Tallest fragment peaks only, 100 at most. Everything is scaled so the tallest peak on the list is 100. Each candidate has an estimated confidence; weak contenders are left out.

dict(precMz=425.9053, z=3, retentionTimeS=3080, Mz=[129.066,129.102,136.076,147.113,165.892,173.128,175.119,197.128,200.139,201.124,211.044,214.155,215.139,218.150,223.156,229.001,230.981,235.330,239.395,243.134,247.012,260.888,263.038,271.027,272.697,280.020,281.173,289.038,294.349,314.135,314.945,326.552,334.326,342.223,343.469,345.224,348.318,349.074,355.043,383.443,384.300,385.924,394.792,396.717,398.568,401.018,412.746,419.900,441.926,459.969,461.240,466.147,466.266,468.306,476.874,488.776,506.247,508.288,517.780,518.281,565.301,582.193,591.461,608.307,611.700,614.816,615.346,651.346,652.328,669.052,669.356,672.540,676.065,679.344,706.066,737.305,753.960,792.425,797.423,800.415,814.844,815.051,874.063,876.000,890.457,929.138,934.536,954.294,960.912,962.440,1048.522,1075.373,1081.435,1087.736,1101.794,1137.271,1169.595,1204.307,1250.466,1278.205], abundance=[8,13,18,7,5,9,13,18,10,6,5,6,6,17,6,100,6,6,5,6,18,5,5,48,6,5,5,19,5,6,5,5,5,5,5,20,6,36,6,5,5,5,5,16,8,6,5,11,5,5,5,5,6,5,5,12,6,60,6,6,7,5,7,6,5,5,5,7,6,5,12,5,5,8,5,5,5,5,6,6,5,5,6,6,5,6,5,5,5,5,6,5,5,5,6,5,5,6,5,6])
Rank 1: QIIELAM[Oxidation]KDAK
Confidence: 0.90
Alternative assignments: n/a
Modified residues: oxidation on M7
Precursor error: +2.9 ppm
Matched intensity: 16%
Cleavages seen: 7 of 10
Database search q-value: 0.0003
Neutral mass: 1274.694 Da
Order not shown by the fragments: Q1-I2, M7-D9
Fragment assignments:
m/z 129.102: y(1)-H2O
m/z 147.113: y(1)
m/z 200.139: y(2)-H2O
m/z 201.124: y(2)-NH3
m/z 214.155: a(2)
m/z 218.150: y(2)
m/z 396.717: y(7) 2+
m/z 419.900: precursor-H2O 3+
m/z 461.240: y(8) 2+
m/z 466.266: b(4)-H2O
m/z 517.780: y(9) 2+
m/z 518.281: y(9) 2+ 13C
m/z 565.301: b(10) 2+
m/z 608.307: y(5)
m/z 615.346: y(6)-CH4SO
m/z 679.344: y(6)
m/z 792.425: y(7)
m/z 797.423: b(7)-H2O

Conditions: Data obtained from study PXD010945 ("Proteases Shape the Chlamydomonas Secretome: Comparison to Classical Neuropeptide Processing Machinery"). The sample is from Chlamydomonas reinhardtii. Sample conditions: material: soluble secretome of mating gametes; extract: SDS-PAGE gel slice, tryptic digest. Proteins were subjected to digestion with trypsin. Tandem mass spectra were obtained on Orbitrap Fusion.